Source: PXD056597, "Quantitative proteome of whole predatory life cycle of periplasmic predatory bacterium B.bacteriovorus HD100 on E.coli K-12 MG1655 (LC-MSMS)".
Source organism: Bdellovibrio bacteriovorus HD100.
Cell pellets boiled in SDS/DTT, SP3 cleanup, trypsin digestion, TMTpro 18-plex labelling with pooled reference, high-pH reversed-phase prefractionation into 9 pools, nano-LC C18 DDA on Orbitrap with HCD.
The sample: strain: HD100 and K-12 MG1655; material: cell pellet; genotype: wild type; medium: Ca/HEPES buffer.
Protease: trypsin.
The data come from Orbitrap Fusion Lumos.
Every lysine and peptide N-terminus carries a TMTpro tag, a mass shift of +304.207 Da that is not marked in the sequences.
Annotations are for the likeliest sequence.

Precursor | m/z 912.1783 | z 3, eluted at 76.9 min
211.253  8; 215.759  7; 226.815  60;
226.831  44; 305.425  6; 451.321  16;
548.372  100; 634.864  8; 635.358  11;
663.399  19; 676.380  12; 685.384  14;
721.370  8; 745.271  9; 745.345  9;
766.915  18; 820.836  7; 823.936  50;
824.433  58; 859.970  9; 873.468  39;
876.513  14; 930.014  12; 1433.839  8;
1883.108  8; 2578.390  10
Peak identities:
451.321 → y1
548.372 → y2
634.864 → b5++
663.399 → y3
676.380 → b6-H2O++
685.384 → b6++
766.915 → b7++
823.936 → b8++
824.433 → b8++ isotope
873.468 → b9++
876.513 → y5
930.014 → b10++
Putative peptide: KDTWETYNVLNVDPK (prob. 0.99)
Chemical formula: C106[13C]21H199N23[15N]6O36 | Theoretical neutral mass: 2733.5159 Da | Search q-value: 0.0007 | Protein's organism: Bdellovibrio bacteriovorus | Residues whose order the peaks leave open: K1-E5, N11-V12